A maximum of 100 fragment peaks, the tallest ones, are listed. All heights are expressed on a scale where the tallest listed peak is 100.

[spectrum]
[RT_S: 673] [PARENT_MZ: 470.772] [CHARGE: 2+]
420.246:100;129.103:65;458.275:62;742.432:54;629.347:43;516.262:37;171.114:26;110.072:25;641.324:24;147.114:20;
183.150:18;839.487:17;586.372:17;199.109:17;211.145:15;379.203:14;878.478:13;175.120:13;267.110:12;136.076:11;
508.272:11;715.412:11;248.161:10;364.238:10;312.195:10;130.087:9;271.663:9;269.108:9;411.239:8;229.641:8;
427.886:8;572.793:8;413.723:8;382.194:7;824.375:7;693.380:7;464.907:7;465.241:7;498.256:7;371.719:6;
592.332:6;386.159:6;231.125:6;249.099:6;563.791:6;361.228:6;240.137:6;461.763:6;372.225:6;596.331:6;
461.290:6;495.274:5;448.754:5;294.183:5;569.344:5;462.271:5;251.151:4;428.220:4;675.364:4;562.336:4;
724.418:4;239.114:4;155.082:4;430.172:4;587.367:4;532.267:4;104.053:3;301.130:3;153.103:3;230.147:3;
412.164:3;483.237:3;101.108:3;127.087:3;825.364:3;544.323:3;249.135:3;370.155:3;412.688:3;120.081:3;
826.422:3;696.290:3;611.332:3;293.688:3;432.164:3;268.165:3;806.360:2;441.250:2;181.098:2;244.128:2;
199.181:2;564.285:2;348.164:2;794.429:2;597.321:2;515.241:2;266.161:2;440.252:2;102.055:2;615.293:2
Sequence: TPLIHMTK, very strong, 99%
Modifications: none
Elemental formula: C42H73N11O11S
Calculated monoisotopic mass: 939.5212 Da
Matched intensity: 61%
Cleavages seen: 7 of 7
Protein: 7-cyano-7-deazaguanine synthase (queC, A0A8S0XY03)
Residues: 166-173
Residues the ladder does not order: none
Labelled peaks: 101.108 (immonium K), 104.053 (immonium M), 110.072 (immonium H), 129.103 (y1-H2O), 130.087 (y1-NH3), 147.114 (y1), 171.114 (a2), 181.098 (b2-H2O), 183.150 (internal-PL-CO), 199.109 (b2), 211.145 (internal-PL), 230.147 (y2-H2O), 248.161 (y2), 251.151 (internal-IH), 269.108 (internal-HM), 294.183 (b3-H2O), 312.195 (b3), 364.238 (internal-LIH), 370.155 (internal-HMT), 371.719 (y6^2+), 379.203 (y3), 382.194 (internal-IHM), 411.239 (y7-H2O^2+), 420.246 (y7^2+), 461.290 (internal-PLIH), 461.763 (parent-H2O^2+), 495.274 (internal-LIHM), 498.256 (y4-H2O), 516.262 (y4), 544.323 (b5-H2O), 562.336 (b5), 592.332 (internal-PLIHM), 611.332 (y5-H2O), 629.347 (y5), 675.364 (b6-H2O), 693.380 (b6), 724.418 (y6-H2O), 742.432 (y6), 794.429 (b7), 839.487 (y7)
Probably mixed in: KHEHYEKPSVR (3+, m/z 470.58): 175.120 (y1), 266.161 (b2), 458.275 (y4), 532.267 (b4), 586.372 (y5), 715.412 (y6), 824.375 (b6), 878.478 (y7)

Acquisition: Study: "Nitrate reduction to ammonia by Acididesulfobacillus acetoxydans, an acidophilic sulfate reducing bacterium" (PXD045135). This sample is of Acididesulfobacillus acetoxydans origin. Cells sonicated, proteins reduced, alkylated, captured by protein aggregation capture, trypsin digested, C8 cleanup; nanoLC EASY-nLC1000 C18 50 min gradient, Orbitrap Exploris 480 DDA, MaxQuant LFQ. Sample conditions: strain: DSM 29876; material: cells; medium: anoxic basal medium with glycerol and yeast extract; time: mid-exponential phase; treatment: nitrate as electron acceptor (20 mM nitrate). Digestion of the proteins employed trypsin. Instrument: Orbitrap Exploris 480; fragmentation: HCD.